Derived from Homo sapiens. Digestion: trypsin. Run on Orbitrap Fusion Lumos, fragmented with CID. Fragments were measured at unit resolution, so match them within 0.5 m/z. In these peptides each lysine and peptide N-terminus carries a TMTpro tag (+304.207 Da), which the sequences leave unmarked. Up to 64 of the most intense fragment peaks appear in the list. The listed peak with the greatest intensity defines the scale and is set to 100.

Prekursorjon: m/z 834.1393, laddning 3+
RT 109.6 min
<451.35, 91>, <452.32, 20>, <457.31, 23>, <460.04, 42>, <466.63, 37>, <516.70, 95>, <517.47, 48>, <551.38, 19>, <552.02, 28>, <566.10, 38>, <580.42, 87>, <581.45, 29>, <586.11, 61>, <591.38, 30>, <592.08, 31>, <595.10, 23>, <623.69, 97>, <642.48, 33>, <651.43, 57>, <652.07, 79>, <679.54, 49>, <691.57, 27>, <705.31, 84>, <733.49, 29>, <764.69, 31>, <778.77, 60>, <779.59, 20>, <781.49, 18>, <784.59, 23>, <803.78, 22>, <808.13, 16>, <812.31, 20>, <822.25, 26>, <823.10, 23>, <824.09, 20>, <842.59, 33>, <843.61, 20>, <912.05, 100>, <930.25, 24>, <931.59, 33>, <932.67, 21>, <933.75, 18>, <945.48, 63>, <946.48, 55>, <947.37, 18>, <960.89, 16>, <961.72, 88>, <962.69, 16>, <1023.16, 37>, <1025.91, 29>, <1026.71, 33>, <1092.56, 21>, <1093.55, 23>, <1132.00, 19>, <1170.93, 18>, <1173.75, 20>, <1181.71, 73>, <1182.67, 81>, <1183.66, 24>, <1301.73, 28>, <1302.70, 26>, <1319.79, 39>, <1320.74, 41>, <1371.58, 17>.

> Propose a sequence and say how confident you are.
GEIEVVTSSLPELYVEK
Reliability: 99%

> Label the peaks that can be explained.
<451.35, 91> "y1", <452.32, 20> "y1 13C", <457.31, 23> "?", <460.04, 42> "?", <466.63, 37> "?", <516.70, 95> "?", <517.47, 48> "?", <551.38, 19> "b8-H2O++", <552.02, 28> "?", <566.10, 38> "?", <580.42, 87> "y2", <581.45, 29> "y2 13C", <586.11, 61> "?", <591.38, 30> "y7++", <592.08, 31> "?", <595.10, 23> "b9-H2O++", <623.69, 97> "?", <642.48, 33> "?", <651.43, 57> "b10-H2O++", <652.07, 79> "?", <679.54, 49> "y3", <691.57, 27> "y9++", <705.31, 84> "?", <733.49, 29> "b4", <764.69, 31> "b12-H2O++", <778.77, 60> "?", <779.59, 20> "?", <781.49, 18> "?", <784.59, 23> "?", <803.78, 22> "?", <808.13, 16> "?", <812.31, 20> "?", <822.25, 26> "?", <823.10, 23> "?", <824.09, 20> "?", <842.59, 33> "y4", <843.61, 20> "y4 13C", <912.05, 100> "?", <930.25, 24> "?", <931.59, 33> "b6", <932.67, 21> "b6 13C", <933.75, 18> "?", <945.48, 63> "?", <946.48, 55> "?", <947.37, 18> "?", <960.89, 16> "?", <961.72, 88> "?", <962.69, 16> "?", <1023.16, 37> "?", <1025.91, 29> "b16++", <1026.71, 33> "?", <1092.56, 21> "?", <1093.55, 23> "?", <1132.00, 19> "?", <1170.93, 18> "?", <1173.75, 20> "?", <1181.71, 73> "y7", <1182.67, 81> "?", <1183.66, 24> "?", <1301.73, 28> "b10-H2O", <1302.70, 26> "b10-H2O 13C", <1319.79, 39> "b10", <1320.74, 41> "?", <1371.58, 17> "?".

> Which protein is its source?
Periodic tryptophan protein 2 homolog (PWP2, Q15269), residues 785 to 801.

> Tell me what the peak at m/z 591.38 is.
m/z 591.38 is labelled y7++, which refers to the last 7 residues (PELYVEK), charge 2+.

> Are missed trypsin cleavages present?
The peptide contains none.

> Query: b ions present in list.
b4, b6, b10 and b16.